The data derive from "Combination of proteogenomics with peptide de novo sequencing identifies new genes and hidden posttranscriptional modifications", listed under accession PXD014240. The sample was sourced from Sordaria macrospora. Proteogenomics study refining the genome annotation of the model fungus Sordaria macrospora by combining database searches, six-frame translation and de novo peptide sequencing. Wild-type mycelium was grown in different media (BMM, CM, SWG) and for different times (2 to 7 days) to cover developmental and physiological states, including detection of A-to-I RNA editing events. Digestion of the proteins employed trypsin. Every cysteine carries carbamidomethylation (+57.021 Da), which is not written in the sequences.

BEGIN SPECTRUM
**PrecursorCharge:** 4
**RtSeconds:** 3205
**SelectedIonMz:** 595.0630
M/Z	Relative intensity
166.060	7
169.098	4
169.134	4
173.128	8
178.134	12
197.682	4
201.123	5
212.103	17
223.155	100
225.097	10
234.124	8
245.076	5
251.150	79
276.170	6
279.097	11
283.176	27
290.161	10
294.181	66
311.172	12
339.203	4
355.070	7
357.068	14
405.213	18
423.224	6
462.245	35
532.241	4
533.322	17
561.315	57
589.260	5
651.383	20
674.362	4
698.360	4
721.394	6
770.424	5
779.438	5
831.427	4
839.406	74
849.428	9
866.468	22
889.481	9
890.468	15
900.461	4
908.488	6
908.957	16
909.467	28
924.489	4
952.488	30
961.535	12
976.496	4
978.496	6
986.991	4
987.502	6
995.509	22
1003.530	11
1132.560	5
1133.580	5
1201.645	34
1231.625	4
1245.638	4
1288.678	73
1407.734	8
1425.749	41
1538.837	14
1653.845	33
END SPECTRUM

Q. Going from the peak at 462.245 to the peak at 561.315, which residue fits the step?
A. Peak-to-peak difference 99.070; matches valine (V), residue mass 99.068.

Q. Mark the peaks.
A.
ion	m/z
y2 +FK	294.181
y3 +E	423.224
y7	849.428
y10 +PRV	1201.645
y11 +S	1288.678
y12 +H	1425.749
y13 +I	1538.837
y14 +D	1653.845
y15 2+ +Y	908.957
y17 2+ +GV	986.991
b2 +HI	251.150
b5 +GPG	462.245
b6 +V	561.315
b8 +YD	839.406
b9 +I	952.488
y2-H2O	276.170
y3-H2O	405.213
y7-H2O	831.427
y12-H2O	1407.734
y15-NH3 2+	900.461
y17-NH3 2+	978.496
b3-H2O	290.161
a2	223.155
a6	533.322
a9	924.489
int(GPG)	212.103
int(HS)	225.097
int(DE)	245.076
int(YD)	279.097
int(GPGV)	311.172
int(PGVYD)	532.241

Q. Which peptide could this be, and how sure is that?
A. HIGPGVYDIHSPRVPTLDEFK
Confidence: 99%
Other possibilities: -

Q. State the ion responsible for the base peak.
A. The signal at m/z 223.155 corresponds to a2, namely the first 2 residues (HI), charge 1+, minus CO.